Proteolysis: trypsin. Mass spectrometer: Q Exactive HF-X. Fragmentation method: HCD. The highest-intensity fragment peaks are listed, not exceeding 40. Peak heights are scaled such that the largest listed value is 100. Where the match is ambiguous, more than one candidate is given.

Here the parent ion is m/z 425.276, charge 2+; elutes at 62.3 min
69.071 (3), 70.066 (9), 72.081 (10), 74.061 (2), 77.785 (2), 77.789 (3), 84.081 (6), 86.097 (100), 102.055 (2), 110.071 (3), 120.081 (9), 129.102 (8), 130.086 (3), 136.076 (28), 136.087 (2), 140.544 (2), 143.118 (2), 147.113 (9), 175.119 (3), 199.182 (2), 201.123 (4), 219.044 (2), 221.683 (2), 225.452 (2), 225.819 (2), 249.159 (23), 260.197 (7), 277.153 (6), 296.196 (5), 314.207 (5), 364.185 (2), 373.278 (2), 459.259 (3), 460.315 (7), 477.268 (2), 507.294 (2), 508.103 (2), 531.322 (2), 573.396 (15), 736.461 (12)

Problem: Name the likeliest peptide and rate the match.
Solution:
  IYISLLK, probability 99%

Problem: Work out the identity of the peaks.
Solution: y1 at 147.113; y2 at 260.197; y3 at 373.278; y4 at 460.315; y5 at 573.396; y6 at 736.461; b2 at 277.153; b4 at 477.268; y1-H2O at 129.102; y1-NH3 at 130.086; b4-H2O at 459.259; a2 at 249.159; internal IS at 201.123; internal ISL-H2O at 296.196; internal ISL at 314.207; internal YIS at 364.185; Imm-K-NH3 at 84.081; Imm-L/I at 86.097; Imm-Y at 136.076

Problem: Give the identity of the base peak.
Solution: The peak at m/z 86.097 is assigned to Imm-L/I, which represents the immonium ion of leucine or isoleucine.

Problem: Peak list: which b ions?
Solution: b2 and b4.

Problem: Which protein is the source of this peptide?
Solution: Catenin delta-1 (CTNND1, O60716), residues 667 to 673.

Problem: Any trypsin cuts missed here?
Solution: Zero missed sites.